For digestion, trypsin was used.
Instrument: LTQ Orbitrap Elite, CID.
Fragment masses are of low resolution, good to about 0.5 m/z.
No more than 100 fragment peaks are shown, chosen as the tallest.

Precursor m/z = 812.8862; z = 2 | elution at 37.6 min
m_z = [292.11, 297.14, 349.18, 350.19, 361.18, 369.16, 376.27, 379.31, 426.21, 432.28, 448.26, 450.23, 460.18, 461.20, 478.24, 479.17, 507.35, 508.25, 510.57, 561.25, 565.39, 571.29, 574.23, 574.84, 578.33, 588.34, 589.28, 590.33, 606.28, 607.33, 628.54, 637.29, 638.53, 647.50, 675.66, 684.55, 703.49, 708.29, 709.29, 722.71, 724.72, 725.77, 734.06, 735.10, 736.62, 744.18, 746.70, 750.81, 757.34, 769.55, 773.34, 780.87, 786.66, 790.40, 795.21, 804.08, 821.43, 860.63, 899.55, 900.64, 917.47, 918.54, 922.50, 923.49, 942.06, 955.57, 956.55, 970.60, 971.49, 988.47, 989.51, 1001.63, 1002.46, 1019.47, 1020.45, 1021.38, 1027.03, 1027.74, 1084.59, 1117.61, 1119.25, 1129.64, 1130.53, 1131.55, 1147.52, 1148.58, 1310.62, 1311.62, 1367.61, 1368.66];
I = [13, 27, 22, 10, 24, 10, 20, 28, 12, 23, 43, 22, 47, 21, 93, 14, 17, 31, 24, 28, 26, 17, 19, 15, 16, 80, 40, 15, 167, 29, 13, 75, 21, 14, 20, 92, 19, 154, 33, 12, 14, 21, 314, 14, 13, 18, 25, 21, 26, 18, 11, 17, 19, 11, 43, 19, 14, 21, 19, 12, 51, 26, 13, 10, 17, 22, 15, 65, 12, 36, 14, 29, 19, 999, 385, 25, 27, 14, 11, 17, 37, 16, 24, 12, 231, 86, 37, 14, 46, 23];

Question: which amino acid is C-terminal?
Arginine, i.e. R.

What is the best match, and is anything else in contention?
SAVGYQPTLAEEM[Oxidation]GR
Assignment confidence: 0.99
Other possibilities: nothing close

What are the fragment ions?
b4-H2O 297.14, y3-H2O 361.18, y3 379.31, a5 450.23, b5-H2O 460.18, b5 478.24, b5 isotope 479.17, y4 508.25, b6-H2O 588.34, b6 606.28, b6 isotope 607.33, y5 637.29, y12^2 684.55, y6 708.29, y6 isotope 709.29, y13^2 734.06, b9 917.47, b9 isotope 918.54, b10-H2O 970.60, b10 988.47, b10 isotope 989.51, y9 1019.47, y9 isotope 1020.45, y10-NH3 1130.53, y10-NH3 isotope 1131.55, y10 1147.52, y10 isotope 1148.58, y11 1310.62, y11 isotope 1311.62, y12 1367.61, y12 isotope 1368.66